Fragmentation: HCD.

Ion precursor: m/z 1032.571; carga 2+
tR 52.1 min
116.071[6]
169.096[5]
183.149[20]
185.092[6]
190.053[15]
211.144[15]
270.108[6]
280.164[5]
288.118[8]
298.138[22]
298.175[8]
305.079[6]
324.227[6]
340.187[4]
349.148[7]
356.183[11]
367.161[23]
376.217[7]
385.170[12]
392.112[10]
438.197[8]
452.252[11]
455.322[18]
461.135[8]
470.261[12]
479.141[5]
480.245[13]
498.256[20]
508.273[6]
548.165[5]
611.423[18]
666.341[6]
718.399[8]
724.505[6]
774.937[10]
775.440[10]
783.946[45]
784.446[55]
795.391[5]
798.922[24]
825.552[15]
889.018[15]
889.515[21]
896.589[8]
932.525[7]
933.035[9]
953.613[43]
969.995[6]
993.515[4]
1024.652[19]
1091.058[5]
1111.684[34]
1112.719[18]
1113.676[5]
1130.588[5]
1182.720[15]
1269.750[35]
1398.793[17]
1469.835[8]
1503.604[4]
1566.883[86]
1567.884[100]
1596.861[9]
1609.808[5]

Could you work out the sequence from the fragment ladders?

Precursor m/z = 1032.571, charge = 2+, neutral mass = 2063.127 Da.

y fragments, read from the C-terminus, starting with one water and one proton (19.018):
y 455.322: +436.304 = an open gap
y 611.423: +156.101 = R
y 724.505: +113.082 = L/I
y 825.552: +101.047 = T
y 896.589: +71.037 = A
y 953.613: +57.024 = G
y 1024.652: +71.039 = A
y 1111.684: +87.032 = S
y 1182.720: +71.036 = A
y 1269.750: +87.030 = S
y 1398.793: +129.043 = E
y 1469.835: +71.042 = A
y 1566.883: +97.048 = P
From the final y ion to the whole peptide (MH+): 497.25 = an open gap

b ions, from the N-terminus, starting at a proton (1.007):
b 288.118: +287.111 = a gap that may be T + W (this step gives no order)
b 385.170: +97.052 = P
b 498.256: +113.086 = L/I
b 666.341: +168.085 = a gap that may be A + P (this step gives no order)
b 795.391: +129.050 = E
b 1609.808: +814.417 = an open gap
Last b -> MH+ - H2O (whole peptide): 436.32 = an open gap

Sequence with mass gaps: [gap 287.111]PLPAESASAGATLR[gap 436.304]. Each L may be isoleucine.

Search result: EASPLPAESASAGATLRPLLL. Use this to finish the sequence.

Gap 287.111 -> EAS (287.112)
Gap 436.304 -> PLLL (436.305)
Whole peptide: calculated 2063.126 Da, measured 2063.127.

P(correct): 99%
Fragment assignments:
- y(4), 455.322
- y(5), 611.423
- y(6), 724.505
- y(7), 825.552
- y(8), 896.589
- y(9), 953.613
- y(10), 1024.652
- y(11), 1111.684
- y(12), 1182.720
- y(13), 1269.750
- y(14), 1398.793
- y(15), 1469.835
- y(16), 1566.883
- y(16)++, 783.946
- y(18)++, 889.018
- y(19)++, 932.525
- b(3), 288.118
- b(4), 385.170
- b(5), 498.256
- b(7), 666.341
- b(8), 795.391
- b(17), 1609.808
- y(16)-H2O++, 774.937
- y(16)-NH3++, 775.440
- b(3)-H2O, 270.108
- b(4)-H2O, 367.161
- b(5)-H2O, 480.245
- a(5), 470.261
- int PA, 169.096
- int PL-CO, 183.149
- int SP, 185.092
- int PL, 211.144
- int SPL-H2O, 280.164
- int PAE, 298.138
- int SPL, 298.175
- int PLL, 324.227
- int PLPAE, 508.273
- y(16)++ isotope, 784.446
- y(18)++ isotope, 889.515
- y(19)++ isotope, 933.035
- y(16) isotope, 1567.884